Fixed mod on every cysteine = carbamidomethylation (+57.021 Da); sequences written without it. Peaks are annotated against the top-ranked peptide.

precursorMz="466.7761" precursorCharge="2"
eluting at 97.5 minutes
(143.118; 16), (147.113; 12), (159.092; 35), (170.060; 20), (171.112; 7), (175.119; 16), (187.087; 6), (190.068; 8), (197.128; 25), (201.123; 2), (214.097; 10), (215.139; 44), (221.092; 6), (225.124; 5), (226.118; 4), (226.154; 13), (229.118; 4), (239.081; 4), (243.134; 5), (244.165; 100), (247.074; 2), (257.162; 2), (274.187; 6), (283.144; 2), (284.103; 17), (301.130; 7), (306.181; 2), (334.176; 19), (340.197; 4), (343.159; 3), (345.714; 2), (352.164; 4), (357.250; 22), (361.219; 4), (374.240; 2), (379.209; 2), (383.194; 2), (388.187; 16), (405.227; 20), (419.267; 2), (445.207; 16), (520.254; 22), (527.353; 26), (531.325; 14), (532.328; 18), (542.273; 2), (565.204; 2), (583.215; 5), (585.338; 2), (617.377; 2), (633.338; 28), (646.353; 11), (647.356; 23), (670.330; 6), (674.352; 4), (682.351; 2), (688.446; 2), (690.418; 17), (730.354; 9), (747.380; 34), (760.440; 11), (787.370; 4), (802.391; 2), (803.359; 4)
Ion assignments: y1 +K (147.113), y2 +P (244.165), y3 +I (357.250), y5 +GI (527.353), y6 +Y (690.418), y6++ (345.714), b2 +EL (243.134), y2-H2O (226.154), b2-H2O (225.124), b3-H2O (388.187), b4-H2O (445.207), a2 (215.139), int(LYG) (334.176)
Proposed sequence: ELYGIIPK - 99%
Theoretical neutral mass: 931.5379 Da; Precursor error: -0.2 ppm; Share of listed intensity explained: 40%; Backbone bonds with an ion: 5 of 7; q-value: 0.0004; Precursor neutral mass: 931.538 Da; Residues whose order the peaks leave open: E1-L2, G4-I5
Probably co-isolated: WNIDMVR, charge 2, m/z 467.23; its peaks: y1 (175.119), y2 (274.187), b2 (301.130), y3 (405.227), y4 (520.254), y5 (633.338), y6 (747.380)

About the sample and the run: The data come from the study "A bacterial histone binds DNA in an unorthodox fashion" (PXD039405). Experimental condition: organism: Bdellovibrio bacteriovorus; material: cells; extract: whole cell extract; method: Q Exactive, HCD, 120 min gradient. Enzyme: trypsin. Fragmented using HCD.